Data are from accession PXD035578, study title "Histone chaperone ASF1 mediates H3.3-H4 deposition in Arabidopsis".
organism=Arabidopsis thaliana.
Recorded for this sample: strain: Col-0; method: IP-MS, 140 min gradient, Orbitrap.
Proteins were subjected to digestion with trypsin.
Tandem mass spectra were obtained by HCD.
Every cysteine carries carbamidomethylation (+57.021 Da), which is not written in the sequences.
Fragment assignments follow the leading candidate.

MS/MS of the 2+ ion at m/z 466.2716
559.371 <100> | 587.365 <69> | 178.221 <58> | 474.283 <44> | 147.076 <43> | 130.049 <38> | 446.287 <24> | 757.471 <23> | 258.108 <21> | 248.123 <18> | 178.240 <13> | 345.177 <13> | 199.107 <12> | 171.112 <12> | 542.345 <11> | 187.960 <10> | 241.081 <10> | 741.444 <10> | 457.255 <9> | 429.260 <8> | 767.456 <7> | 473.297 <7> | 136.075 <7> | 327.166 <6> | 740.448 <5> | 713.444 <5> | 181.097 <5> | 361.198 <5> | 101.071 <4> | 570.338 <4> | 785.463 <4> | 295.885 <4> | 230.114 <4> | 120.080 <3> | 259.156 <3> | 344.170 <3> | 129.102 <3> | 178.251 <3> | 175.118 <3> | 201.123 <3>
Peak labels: {"101.07": "imm. Q", "120.08": "imm. F", "130.05": "y(1)-NH3", "147.08": "y(1)", "171.11": "internal-GL", "181.10": "internal-PT-H2O", "199.11": "internal-PT", "230.11": "y(2)-H2O", "248.12": "y(2)", "327.17": "y(3)-H2O", "344.17": "b(3)-NH3", "345.18": "y(3)", "361.20": "b(3)", "446.29": "a(4)", "457.26": "b(4)-NH3", "474.28": "b(4)", "559.37": "a(5)", "570.34": "b(5)-NH3", "587.37": "b(5)", "757.47": "a(7)", "767.46": "b(7)-H2O", "785.46": "b(7)"}
Best match: RFGLLPTQ
Match confidence: confident
Molecular formula: C43H70N12O11
Precursor mass error: -0.1 ppm
Backbone bonds with an ion: 5 of 7
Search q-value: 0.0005
Neutral mass: 930.529 Da
Peptide ends: one end was not made by the enzyme
Order taken from the database: R1-G3